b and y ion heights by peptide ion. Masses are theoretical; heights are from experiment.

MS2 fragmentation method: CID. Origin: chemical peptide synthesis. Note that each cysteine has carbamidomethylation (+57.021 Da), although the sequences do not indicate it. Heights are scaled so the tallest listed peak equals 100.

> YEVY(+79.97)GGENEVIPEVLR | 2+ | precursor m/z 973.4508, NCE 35
387.271=3 [y(3)];
516.314=1 [y(4)];
613.367=100 [y(5)];
635.211=4 [b(4)];
656.349=1 [y(12)²⁺];
692.233=1 [b(5)];
726.451=20 [y(6)];
749.254=2 [b(6)];
777.864=2 [y(13)²⁺];
825.519=7 [y(7)];
827.398=7 [y(14)²⁺];
878.297=3 [b(7)];
891.919=2 [y(15)²⁺];
954.562=6 [y(8)];
992.340=7 [b(8)];
1068.605=3 [y(9)];
1121.382=4 [b(9)];
1197.647=1 [y(10)];
1220.451=13 [b(10)];
1254.669=2 [y(11)];
1311.690=5 [y(12)];
1333.535=47 [b(11)];
1554.720=2 [y(13)];
1559.630=1 [b(13)];
1658.699=1 [b(14)];
1771.783=2 [b(15)]

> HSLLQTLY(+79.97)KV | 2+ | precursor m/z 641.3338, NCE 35
225.098=28 [b(2)];
246.181=14 [y(2)];
290.166=16 [b(5)²⁺];
338.182=15 [b(3)];
340.690=2 [b(6)²⁺];
352.175=2 [y(5)²⁺];
397.232=3 [b(7)²⁺];
451.266=28 [b(4)];
489.211=56 [y(3)];
518.747=3 [b(8)²⁺];
572.804=3 [y(9)²⁺];
579.325=39 [b(5)];
582.794=25 [b(9)²⁺];
602.295=27 [y(4)];
680.373=17 [b(6)];
703.343=40 [y(5)];
793.457=66 [b(7)];
944.485=46 [y(7)];
1036.486=100 [b(8)];
1057.569=62 [y(8)];
1144.601=41 [y(9)];
1164.581=10 [b(9)]

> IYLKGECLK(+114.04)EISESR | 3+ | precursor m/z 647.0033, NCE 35
239.616=2 [y(4)²⁺];
259.670=2 [b(4)²⁺];
262.151=22 [y(2)];
277.155=21 [b(2)];
352.703=2 [b(6)²⁺];
360.680=3 [y(6)²⁺];
390.239=8 [b(3)];
391.194=11 [y(3)];
432.718=3 [b(7)²⁺];
478.226=55 [y(4)];
481.749=23 [y(7)²⁺];
489.260=2 [b(8)²⁺];
518.334=5 [b(4)];
538.291=11 [y(8)²⁺];
575.355=12 [b(5)];
591.310=53 [y(5)];
610.329=28 [b(9)²⁺];
618.306=29 [y(9)²⁺];
674.850=21 [b(10)²⁺];
682.827=3 [y(10)²⁺];
704.398=16 [b(6)];
711.338=24 [y(11)²⁺];
720.352=72 [y(6)];
731.392=34 [b(11)²⁺];
775.386=28 [y(12)²⁺];
831.928=100 [y(13)²⁺];
839.429=18 [b(13)²⁺];
864.428=14 [b(7)];
882.945=3 [b(14)²⁺];
913.459=30 [y(14)²⁺];
962.490=9 [y(7)];
977.512=18 [b(8)];
1075.574=3 [y(8)];
1235.605=1 [y(9)]

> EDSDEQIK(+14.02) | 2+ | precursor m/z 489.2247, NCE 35
161.128=97 [y(1)];
245.077=17 [b(2)];
274.213=100 [y(2)];
332.109=10 [b(3)];
367.190=64 [y(6)²⁺];
402.271=90 [y(3)];
424.703=14 [y(7)²⁺];
447.136=5 [b(4)];
531.314=53 [y(4)];
576.178=3 [b(5)];
646.341=25 [y(5)];
704.237=3 [b(6)];
733.373=34 [y(6)];
817.321=4 [b(7)];
848.400=6 [y(7)]